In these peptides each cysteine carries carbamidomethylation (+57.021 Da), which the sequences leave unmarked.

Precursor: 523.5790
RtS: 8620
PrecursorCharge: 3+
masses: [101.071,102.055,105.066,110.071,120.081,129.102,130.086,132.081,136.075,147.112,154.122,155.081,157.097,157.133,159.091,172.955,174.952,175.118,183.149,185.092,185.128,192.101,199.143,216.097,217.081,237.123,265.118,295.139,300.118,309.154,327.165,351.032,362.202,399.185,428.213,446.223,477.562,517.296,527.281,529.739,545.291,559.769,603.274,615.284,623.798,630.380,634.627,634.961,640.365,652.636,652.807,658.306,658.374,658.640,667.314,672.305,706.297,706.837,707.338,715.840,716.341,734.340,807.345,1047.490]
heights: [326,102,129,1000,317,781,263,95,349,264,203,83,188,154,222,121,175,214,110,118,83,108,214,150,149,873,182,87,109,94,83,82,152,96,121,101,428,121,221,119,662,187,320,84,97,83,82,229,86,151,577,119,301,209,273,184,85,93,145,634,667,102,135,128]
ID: TYVFSEHDEGEKK
Match confidence: probable
PTMs: none | Formula: C69H101N17O25 | Calculated monoisotopic mass: 1567.7155 Da | Mass error: -0.2 ppm | Share of listed intensity explained: 36% | Cleavages seen: 5 of 12 | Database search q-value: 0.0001 | Observed mass: 1567.715 Da
Marked peaks: immonium E 102.055, immonium H 110.071, immonium F 120.081, y1-H2O 129.102, y1-NH3 130.086, immonium Y 136.075, y1 147.112, a2 237.123, b2 265.118, y9^2+ 529.739, y10^2+ 603.274, y11^2+ 652.807, y12^2+ 734.340
Probably mixed in: KSETVIPSQAGWNRGDSQK, 4+, precursor 522.77. Ions: y3 362.202, b4 446.223, b5 545.291, b6 658.374, y9 1047.490

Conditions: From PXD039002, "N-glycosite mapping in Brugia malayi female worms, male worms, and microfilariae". The analysed material came from Brugia malayi. Experimental condition: material: whole worms; time: adult male; treatment: PNGase F deglycosylation in 18O water; extract: total tryptic peptides (no enrichment). The protease here was trypsin. The instrument was Q Exactive.